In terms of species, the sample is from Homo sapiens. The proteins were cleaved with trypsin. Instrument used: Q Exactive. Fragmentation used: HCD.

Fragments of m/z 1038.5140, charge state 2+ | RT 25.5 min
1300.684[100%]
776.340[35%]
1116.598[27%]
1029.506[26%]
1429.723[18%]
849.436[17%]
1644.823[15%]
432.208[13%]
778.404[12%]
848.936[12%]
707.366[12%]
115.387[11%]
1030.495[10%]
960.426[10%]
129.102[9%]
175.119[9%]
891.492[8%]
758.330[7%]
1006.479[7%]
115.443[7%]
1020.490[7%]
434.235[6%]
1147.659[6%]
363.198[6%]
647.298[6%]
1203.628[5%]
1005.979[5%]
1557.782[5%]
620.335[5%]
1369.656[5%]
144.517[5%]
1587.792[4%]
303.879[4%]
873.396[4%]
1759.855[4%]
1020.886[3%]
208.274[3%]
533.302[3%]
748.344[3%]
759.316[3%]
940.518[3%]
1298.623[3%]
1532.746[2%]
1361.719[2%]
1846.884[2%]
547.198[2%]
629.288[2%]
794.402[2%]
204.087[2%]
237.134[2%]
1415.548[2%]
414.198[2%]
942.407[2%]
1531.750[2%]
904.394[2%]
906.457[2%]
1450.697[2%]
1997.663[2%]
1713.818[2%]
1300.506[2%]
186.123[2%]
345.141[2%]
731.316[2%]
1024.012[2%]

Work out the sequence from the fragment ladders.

Precursor record: m/z 1038.5140 | charge 2+ | neutral mass 2075.013 Da.

y ions: C-terminus first, starting mass water plus a proton (19.018):
y1 175.119: +156.101 = R
y3 363.198: +188.079 = possibly G + M, or S + T (order not shown)
y4 434.235: +71.037 = A
y5 533.302: +99.067 = V
y6 620.335: +87.033 = S
y7 707.366: +87.031 = S
y8 778.404: +71.038 = A
y9 891.492: +113.088 = L/I
y11 1116.598: +225.106 = possibly P + Q (order not shown)
y12 1203.628: +87.030 = S
y13 1300.684: +97.056 = P
y14 1429.723: +129.039 = E
y15 1557.782: +128.059 = Q
y16 1644.823: +87.041 = S
y17 1759.855: +115.032 = a mass that would fit D
y18 1846.884: +87.029 = S
Final y -> MH+: 229.14 = possibly K + T (order not shown)

The b series goes from the N-terminus, and its starting value is a proton (1.007):
b 432.208: +431.201 = a stretch that the mass alone does not identify
b 647.298: +215.090 = possibly N + T, or Q + S (order not shown)
b 776.340: +129.042 = E
b 873.396: +97.056 = P
b 960.426: +87.030 = S
b 1298.623: +338.197 = a stretch that the mass alone does not identify
b 1369.656: +71.033 = A
b 1713.818: +344.162 = a stretch that the mass alone does not identify
What is left from the last b ion to MH+ less water: 344.19 = a stretch that the mass alone does not identify

Sequence with mass gaps: <229.14>S<115.032>SQEPS<225.106>LASSVA<188.079>R. Read L as L or I.

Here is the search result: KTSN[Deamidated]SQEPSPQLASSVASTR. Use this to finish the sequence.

KT weighs 229.143, for the gap of 229.14.
N[Deamidated] weighs 115.027, for the gap of 115.032.
PQ weighs 225.111, for the gap of 225.106.
ST weighs 188.080, for the gap of 188.079.
Its calculated mass is 2075.013 Da, and the precursor gives 2075.013.

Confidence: confident
Annotated peaks:
175.119: y1
363.198: y3
434.235: y4
533.302: y5
620.335: y6
707.366: y7
778.404: y8
891.492: y9
1116.598: y11
1203.628: y12
1300.684: y13
1429.723: y14
1557.782: y15
1644.823: y16
1759.855: y17
1846.884: y18
432.208: b4
647.298: b6
776.340: b7
873.396: b8
960.426: b9
1298.623: b12
1369.656: b13
1713.818: b17
414.198: b4-H2O
629.288: b6-H2O
758.330: b7-H2O
759.316: b7-NH3
942.407: b9-H2O
748.344: a7
1029.506: precursor-H2O++
345.141: internal SQE